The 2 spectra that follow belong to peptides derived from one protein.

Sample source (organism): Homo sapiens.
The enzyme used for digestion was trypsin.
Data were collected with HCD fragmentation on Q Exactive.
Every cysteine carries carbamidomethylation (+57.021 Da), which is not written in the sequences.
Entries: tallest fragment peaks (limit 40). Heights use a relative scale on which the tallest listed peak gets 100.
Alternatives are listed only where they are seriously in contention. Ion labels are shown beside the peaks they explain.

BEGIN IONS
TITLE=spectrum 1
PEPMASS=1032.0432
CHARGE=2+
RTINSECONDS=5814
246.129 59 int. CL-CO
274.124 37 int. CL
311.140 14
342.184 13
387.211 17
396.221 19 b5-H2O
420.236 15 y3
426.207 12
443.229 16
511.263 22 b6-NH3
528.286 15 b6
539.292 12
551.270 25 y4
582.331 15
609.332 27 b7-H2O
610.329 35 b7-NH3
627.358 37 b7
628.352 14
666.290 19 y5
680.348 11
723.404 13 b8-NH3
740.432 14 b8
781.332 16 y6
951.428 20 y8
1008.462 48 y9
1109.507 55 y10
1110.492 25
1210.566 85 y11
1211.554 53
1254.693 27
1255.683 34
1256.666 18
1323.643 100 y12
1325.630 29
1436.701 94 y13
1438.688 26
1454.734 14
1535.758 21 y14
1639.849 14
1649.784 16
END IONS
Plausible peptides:
1. LATGANVILTTGGIDDMCLK, 0.99

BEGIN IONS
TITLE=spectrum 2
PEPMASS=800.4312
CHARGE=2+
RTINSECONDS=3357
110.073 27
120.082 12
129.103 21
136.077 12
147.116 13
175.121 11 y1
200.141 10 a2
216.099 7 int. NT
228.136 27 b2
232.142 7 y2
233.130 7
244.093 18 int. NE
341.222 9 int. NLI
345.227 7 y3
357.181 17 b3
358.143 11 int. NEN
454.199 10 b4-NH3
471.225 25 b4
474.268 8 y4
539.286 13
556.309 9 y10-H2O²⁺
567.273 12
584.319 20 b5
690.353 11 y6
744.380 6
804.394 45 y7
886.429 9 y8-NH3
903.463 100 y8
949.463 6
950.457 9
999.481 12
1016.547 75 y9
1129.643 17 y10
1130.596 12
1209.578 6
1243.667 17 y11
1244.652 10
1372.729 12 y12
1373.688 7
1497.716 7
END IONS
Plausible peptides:
1. INENLIVNTDELGR, 0.99

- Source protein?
  T-complex protein 1 subunit alpha (TCP1, P17987).

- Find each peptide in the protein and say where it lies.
  INENLIVNTDELGR (132-145), LATGANVILTTGGIDDMCLK (279-298).

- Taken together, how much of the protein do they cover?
  Sequence coverage is 6% (34 of 556 residues).